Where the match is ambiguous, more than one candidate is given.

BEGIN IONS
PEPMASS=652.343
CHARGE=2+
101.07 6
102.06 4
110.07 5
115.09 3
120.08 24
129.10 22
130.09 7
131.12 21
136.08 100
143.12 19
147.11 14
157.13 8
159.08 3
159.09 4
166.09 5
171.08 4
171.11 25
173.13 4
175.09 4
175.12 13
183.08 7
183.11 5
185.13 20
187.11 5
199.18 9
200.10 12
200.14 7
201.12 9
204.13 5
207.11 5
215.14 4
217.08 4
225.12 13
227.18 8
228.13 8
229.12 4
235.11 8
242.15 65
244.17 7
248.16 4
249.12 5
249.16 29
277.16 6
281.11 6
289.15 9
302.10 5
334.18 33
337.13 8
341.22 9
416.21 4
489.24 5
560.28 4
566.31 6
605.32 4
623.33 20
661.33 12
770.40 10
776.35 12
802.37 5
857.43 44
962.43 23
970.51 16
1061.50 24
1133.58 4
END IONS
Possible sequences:
1. VAYISFGPH[Carbamidomethyl]AGK | more likely than not, 70%
Observed mass: 1302.671 Da
Peak annotations:
- 147.11: y1
- 204.13: y2
- 566.31: y5
- 623.33: y6
- 770.40: y7
- 857.43: y8
- 970.51: y9
- 1133.58: y10
- 171.11: b2
- 334.18: b3
- 129.10: y1-H2O
- 130.09: y1-NH3
- 187.11: y2-NH3
- 143.12: a2
- 173.13: internal-IS-CO
- 183.11: internal-IS-H2O
- 201.12: internal-IS
- 207.11: internal-AY-CO
- 235.11: internal-AY
- 249.16: internal-YI-CO
- 277.16: internal-YI
- 110.07: imm(H)
- 120.08: imm(F)
- 136.08: imm(Y)

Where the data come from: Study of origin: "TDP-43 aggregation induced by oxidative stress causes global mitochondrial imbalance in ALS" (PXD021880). This one is from Mus musculus. The protease here was trypsin. The instrument used was Q Exactive HF. Charge deconvolution was applied to those fragments whose charge was readable.